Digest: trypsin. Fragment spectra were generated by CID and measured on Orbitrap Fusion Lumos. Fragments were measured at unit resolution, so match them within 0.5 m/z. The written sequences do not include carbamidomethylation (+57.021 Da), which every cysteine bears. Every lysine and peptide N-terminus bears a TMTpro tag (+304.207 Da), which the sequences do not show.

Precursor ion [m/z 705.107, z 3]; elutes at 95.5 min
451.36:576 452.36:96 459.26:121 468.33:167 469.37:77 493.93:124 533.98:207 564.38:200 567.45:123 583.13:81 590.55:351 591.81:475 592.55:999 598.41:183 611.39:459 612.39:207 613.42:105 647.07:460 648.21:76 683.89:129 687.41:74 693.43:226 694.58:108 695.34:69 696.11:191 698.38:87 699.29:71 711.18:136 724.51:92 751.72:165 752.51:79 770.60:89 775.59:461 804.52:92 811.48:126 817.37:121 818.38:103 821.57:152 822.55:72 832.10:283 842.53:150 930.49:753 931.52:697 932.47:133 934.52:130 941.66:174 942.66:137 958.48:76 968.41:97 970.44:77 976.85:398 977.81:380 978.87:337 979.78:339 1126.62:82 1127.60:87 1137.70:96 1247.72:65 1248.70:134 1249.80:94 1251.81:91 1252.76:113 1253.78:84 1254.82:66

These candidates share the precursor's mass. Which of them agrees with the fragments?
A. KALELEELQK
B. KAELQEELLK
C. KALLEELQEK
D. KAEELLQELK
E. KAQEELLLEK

Answer: D (KAEELLQELK). The counts of b and y ions that match are 5 for A, 6 for B, 4 for C, 12 for D and 5 for E.

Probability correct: 0.99
Explained peaks: 451.36 (y1), 452.36 (y1 isotope), 533.98 (b4++), 564.38 (y2), 590.55 (b5++), 647.07 (b6++), 693.43 (y3), 694.58 (y3 isotope), 711.18 (b7++), 775.59 (b8++), 804.52 (y4-NH3), 821.57 (y4), 822.55 (y4 isotope), 832.10 (b9++), 934.52 (y5)